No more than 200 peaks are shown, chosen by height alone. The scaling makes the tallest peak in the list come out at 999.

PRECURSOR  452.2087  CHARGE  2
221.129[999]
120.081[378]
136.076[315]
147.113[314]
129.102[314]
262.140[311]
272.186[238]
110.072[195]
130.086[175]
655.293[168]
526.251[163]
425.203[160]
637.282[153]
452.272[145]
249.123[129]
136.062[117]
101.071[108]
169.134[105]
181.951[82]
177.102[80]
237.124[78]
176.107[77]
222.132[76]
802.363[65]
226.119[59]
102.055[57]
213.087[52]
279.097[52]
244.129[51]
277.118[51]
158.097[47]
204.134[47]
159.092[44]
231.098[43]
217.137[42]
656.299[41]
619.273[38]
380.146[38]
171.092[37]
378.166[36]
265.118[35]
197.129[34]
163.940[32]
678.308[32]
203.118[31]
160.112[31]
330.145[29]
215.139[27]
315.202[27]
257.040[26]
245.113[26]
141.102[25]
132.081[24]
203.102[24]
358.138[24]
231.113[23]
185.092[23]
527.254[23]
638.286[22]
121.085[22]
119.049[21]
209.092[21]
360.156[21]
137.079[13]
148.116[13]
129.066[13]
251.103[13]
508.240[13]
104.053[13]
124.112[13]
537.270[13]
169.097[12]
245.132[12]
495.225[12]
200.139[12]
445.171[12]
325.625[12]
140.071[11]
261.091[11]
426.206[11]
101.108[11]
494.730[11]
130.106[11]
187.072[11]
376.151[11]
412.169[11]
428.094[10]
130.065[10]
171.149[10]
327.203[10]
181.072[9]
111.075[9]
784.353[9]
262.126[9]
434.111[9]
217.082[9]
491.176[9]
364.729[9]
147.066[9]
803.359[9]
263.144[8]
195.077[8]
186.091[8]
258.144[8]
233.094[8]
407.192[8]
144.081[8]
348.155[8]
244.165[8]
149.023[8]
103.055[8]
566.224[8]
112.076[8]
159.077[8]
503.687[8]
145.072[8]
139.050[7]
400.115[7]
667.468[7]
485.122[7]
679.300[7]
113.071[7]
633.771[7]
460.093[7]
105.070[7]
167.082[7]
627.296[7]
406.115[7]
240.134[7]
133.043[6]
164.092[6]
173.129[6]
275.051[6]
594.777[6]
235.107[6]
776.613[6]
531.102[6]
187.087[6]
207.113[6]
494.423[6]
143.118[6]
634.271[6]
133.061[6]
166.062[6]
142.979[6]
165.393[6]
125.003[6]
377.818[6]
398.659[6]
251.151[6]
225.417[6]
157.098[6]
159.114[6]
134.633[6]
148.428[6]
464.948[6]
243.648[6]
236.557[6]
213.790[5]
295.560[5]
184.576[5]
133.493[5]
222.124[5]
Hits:
  TFETYDK (0.99)
Modified residues: none; Calculated mass: 902.4022 Da; Error: +0.8 ppm; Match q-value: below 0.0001; Observed mass: 902.403 Da; Stretches of unproven order: none
Fragment matches: 101.108 imm(K), 102.055 imm(E), 120.081 imm(F), 121.085 imm(F) isotope, 129.102 y1-H2O, 130.086 y1-NH3, 130.106 y1-H2O isotope, 136.076 imm(Y), 137.079 imm(Y) isotope, 147.113 y1, 148.116 y1 isotope, 203.102 ET-CO internal, 213.087 ET-H2O internal, 221.129 a2, 222.132 a2 isotope, 231.098 ET internal, 231.113 b2-H2O, 237.124 TY-CO internal, 244.129 y2-H2O, 245.113 y2-NH3, 245.132 y2-H2O isotope, 249.123 b2, 251.103 YD-CO internal, 262.140 y2, 263.144 y2 isotope, 265.118 TY internal, 277.118 FE internal, 279.097 YD internal, 360.156 b3-H2O, 378.166 b3, 380.146 TYD internal, 407.192 y3-H2O, 425.203 y3, 426.206 y3 isotope, 508.240 y4-H2O, 526.251 y4, 527.254 y4 isotope, 637.282 y5-H2O, 638.286 y5-H2O isotope, 655.293 y5, 656.299 y5 isotope, 784.353 y6-H2O, 802.363 y6

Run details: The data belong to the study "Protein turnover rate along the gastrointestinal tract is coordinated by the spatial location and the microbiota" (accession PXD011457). Species of origin: Mus musculus. Experimental condition: fraction: SAX fraction pH 3. Proteolytic enzyme: trypsin. Fragmentation technique: HCD.